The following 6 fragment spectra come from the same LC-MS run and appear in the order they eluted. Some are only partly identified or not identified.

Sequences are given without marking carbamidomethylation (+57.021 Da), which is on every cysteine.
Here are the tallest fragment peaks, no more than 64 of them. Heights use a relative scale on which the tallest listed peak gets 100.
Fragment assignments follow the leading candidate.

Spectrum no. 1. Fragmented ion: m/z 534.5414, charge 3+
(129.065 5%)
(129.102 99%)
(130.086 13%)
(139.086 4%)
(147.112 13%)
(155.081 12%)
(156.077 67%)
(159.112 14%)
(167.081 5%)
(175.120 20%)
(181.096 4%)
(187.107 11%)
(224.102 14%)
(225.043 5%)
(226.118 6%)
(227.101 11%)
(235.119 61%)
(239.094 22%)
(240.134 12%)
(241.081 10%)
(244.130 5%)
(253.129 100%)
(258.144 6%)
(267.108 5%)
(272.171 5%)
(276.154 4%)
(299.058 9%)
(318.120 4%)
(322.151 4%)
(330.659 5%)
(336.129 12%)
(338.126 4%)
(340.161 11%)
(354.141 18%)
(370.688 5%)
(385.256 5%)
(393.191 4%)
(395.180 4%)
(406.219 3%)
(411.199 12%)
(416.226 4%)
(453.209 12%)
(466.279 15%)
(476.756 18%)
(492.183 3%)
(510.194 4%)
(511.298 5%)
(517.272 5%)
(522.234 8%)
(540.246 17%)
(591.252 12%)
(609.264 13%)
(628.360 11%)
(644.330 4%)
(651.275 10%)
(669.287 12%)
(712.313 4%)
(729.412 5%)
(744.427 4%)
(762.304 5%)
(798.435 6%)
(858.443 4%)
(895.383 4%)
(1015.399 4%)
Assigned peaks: y1 +H 156.077 | y2 +P 253.129 | y3 +S 340.161 | y4 +A 411.199 | y6 +EE 669.287 | y8 +PE 895.383 | b2 +VS 187.107 | b4 +EH 453.209 | b5 +S 540.246 | y2-H2O 235.119 | y3-H2O 322.151 | y4-H2O 393.191 | y6-H2O 651.275 | b5-H2O 522.234 | b6-H3PO4 609.264 | a2 159.112 | SEH-H2O internal 336.129 | SEH internal 354.141
Candidates, best first:
1. VSEHSS(+79.97)PEEEASPH - favoured, 80%
2. VSEHS(+79.97)SPEEEASPH - outside chance, 15%
Same sequence; the site is what is uncertain.
Protein's organism: Mus musculus

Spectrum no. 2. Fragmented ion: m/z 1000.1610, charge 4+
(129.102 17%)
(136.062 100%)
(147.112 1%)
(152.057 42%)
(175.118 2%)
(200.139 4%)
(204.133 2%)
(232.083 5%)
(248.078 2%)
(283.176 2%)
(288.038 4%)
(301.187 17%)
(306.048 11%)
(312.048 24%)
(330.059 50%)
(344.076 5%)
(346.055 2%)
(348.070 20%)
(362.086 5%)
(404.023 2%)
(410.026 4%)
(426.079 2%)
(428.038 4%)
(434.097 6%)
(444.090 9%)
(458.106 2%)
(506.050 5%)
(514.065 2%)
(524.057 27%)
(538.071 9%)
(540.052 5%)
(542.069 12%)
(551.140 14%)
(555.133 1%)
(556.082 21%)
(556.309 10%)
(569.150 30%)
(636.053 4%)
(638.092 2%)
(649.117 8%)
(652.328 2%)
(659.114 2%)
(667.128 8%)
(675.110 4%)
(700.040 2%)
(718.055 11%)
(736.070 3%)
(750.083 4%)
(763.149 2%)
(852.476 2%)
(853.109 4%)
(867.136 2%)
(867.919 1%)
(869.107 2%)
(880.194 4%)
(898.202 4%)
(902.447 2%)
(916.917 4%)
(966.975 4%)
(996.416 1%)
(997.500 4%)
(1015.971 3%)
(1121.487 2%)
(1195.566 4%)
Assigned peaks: y1 +K 147.112 | y2 +G 204.133 | y3 +P 301.187 | y6 +PSA 556.309 | y10 997.500 | y17(2+) 916.917 | y19(2+) +PT 1015.971 | b2 +AK 200.139 | y1-H2O 129.102 | y3-H2O 283.176 | y17-H3PO4(2+) 867.919 | y19-H3PO4(2+) 966.975 | b12-H3PO4 1195.566
Candidates, best first:
1. AKPAAQS(+79.97)EEETATS(+79.97)PAAS(+79.97)PTPQS(+79.97)AERSPSQEPSAPGK - uncertain, 45%
2. AKPAAQS(+79.97)EEETAT(+79.97)S(+79.97)PAASPTPQSAERS(+79.97)PSQEPSAPGK - outside chance, 20%
3. AKPAAQSEEETAT(+79.97)S(+79.97)PAAS(+79.97)PTPQS(+79.97)AERSPSQEPSAPGK - outside chance, 5%
4. something else - outside chance, 30%
Same sequence; the site is what is uncertain.

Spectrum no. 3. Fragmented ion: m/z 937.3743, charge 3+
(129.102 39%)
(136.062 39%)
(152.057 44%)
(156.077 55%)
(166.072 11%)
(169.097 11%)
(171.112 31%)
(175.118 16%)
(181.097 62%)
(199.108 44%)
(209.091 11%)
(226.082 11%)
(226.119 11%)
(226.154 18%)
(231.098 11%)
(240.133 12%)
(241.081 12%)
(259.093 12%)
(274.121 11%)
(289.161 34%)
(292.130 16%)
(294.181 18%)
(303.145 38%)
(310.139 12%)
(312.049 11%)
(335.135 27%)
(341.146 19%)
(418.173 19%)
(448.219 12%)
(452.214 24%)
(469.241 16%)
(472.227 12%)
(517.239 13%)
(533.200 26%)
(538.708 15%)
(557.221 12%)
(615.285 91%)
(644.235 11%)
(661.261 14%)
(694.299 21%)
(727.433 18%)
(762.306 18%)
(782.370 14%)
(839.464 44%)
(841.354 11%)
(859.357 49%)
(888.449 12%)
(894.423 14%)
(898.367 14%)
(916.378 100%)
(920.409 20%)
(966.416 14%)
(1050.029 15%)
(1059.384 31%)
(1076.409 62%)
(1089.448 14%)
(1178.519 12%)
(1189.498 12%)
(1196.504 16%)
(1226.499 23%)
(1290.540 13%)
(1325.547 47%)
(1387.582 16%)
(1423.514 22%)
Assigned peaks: y1 +H 156.077 | y2 +F 303.145 | y3 +D 418.173 | y4 +D 533.200 | y5 +Q 661.261 | y6 +T 762.306 | y7 +P 859.357 | y8 +G 916.378 | y9 +C 1076.409 | y9(2+) 538.708 | y10 +I 1189.498 | y11 +T 1290.540 | y12 +P 1387.582 | y12(2+) 694.299 | b2 +KP 226.154 | b4 +EN 469.241 | b7 +PSE 782.370 | b12 1423.514 | y5-NH3 644.235 | y7-H2O 841.354 | y8-H2O 898.367 | y9-NH3 1059.384 | b3-H2O(2+) 169.097 | b4-NH3 452.214 | b4-H2O(2+) 226.119 | b9-H3PO4 966.416 | b11-H3PO4 1196.504 | b12-H3PO4 1325.547 | PT-CO internal 171.112 | PT-H2O internal 181.097 | PT internal 199.108 | TE internal 231.098 | EE-H2O internal 241.081 | EE internal 259.093 | IC internal 274.121 | PEN internal 341.146 | PTQDD internal 557.221
Candidates, best first:
1. KPENPSES(+79.97)DTEEPTICGPTQDDFH - favoured, 75%
2. KPENPSESDT(+79.97)EEPTICGPTQDDFH - outside chance, 10%
3. KPENPS(+79.97)ESDTEEPTICGPTQDDFH - outside chance, 10%
Same sequence; the site is what is uncertain.
Protein's organism: Mus musculus

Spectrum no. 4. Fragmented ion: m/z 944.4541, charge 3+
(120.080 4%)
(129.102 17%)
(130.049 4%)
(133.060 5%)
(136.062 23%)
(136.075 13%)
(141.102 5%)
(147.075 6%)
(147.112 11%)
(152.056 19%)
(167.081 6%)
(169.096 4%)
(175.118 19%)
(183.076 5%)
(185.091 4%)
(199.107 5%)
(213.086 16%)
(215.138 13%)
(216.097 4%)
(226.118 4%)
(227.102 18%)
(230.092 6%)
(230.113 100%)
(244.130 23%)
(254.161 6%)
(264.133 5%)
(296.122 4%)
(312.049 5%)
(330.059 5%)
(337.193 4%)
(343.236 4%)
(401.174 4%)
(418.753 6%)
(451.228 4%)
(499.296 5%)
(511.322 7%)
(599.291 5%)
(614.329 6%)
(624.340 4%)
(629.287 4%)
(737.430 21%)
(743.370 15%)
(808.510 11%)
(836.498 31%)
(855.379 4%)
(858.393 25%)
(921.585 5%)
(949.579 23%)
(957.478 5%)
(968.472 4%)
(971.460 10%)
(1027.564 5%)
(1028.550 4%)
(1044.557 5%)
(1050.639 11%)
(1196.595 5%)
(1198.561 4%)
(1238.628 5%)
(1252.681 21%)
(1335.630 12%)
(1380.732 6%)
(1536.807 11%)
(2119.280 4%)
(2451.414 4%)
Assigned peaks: y1 +N 133.060 | y2 +P 230.113 | y4 +RI 499.296 | y5 +D 614.329 | y6 +E 743.370 | y7 +D 858.393 | y8 +I 971.460 | y10(2+) +PE 599.291 | b2 +RP 254.161 | b6 624.340 | b7 +L 737.430 | b8 +V 836.498 | b8(2+) 418.753 | b9 +L 949.579 | b10 +T 1050.639 | b12 +SD 1252.681 | b13 +Q 1380.732 | y2-NH3 213.086 | b3-H2O 337.193 | b15-H3PO4 1536.807 | a9 921.585 | PA-CO internal 141.102 | PA internal 169.096 | PT internal 199.107 | TL internal 215.138 | QS internal 216.097 | PE internal 227.102 | EDR internal 401.174
Candidates, best first:
1. RPTPATLVLTSDQSS(+79.97)PEIDEDRIPN - favoured, 75%
2. RPTPATLVLTSDQS(+79.97)SPEIDEDRIPN - outside chance, 20%
Same sequence; the site is what is uncertain.
Protein's organism: Mus musculus

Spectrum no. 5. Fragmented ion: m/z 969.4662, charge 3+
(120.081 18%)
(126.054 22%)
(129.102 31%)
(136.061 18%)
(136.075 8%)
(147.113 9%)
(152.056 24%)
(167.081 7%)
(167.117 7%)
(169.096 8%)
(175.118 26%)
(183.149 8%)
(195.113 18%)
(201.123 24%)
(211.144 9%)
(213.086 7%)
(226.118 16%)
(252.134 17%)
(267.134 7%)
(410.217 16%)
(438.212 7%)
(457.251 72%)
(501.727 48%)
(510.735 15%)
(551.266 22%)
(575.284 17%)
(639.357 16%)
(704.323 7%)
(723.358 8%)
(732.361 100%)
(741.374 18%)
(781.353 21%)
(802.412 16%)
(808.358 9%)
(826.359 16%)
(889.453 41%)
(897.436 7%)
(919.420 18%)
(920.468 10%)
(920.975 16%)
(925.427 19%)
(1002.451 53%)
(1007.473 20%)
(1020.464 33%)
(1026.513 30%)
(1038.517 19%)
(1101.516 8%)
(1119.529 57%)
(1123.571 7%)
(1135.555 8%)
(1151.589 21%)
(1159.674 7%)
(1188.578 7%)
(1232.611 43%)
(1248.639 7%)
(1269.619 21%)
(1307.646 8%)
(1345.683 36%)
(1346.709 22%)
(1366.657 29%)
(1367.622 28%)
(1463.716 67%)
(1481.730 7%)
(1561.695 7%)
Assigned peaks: y1 +R 175.118 | y4 +PQG 457.251 | y13 1561.695 | y13(2+) 781.353 | b2 +PP 195.113 | b6 575.284 | b7 +E 704.323 | b9 +SQ 919.420 | b10 +T 1020.464 | b11 +V 1119.529 | b12 +I 1232.611 | b13 +L 1345.683 | b25(2+) 1366.657 | y6-H3PO4 639.357 | y7-H3PO4 802.412 | y8-H3PO4 889.453 | y9-H3PO4 1026.513 | y11-H3PO4 1269.619 | y13-H3PO4 1463.716 | y13-H3PO4(2+) 732.361 | y24-H3PO4(2+) 1307.646 | b10-H2O 1002.451 | b11-H2O 1101.516 | a2 167.117 | LP-CO internal 183.149 | TV internal 201.123 | LP internal 211.144 | PQ internal 226.118 | PPG internal 252.134 | PPGW internal 438.212 | immonium Y 136.075
Candidates, best first:
1. PPPPGEESQTVILPPGWHSYLS(+79.97)PQGR - secure, 99%
Elemental formula: C129H193N34O41P; Monoisotopic mass: 2905.3800 Da; Explained intensity: 62%; Cleavages seen: 10 of 25; Protein's organism: Mus musculus

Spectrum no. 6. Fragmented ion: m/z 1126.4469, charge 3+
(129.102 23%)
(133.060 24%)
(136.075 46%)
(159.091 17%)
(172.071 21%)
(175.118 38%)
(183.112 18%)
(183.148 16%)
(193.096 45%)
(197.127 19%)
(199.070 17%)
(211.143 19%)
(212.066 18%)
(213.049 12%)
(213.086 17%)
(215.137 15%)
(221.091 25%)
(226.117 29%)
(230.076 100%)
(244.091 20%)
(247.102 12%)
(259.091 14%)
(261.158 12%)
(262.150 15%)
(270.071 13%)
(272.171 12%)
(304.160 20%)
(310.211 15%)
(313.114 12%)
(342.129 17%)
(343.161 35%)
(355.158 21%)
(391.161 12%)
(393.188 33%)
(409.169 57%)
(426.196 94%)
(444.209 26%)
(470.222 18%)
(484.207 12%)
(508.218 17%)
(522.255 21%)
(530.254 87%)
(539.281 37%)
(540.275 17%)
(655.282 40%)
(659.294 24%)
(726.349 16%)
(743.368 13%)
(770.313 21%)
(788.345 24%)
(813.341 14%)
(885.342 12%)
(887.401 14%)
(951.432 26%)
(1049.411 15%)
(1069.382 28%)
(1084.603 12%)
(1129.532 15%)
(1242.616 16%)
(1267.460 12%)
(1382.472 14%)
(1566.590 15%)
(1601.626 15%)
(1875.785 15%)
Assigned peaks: no assignments
Candidates, best first: unidentified

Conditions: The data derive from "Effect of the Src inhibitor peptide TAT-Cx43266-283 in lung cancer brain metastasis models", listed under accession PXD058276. The sample was prepared from Mus musculus. The sample: extract: phosphopeptides (titanium dioxide enrichment). The digestion used trypsin. For these measurements the instrument was Q Exactive.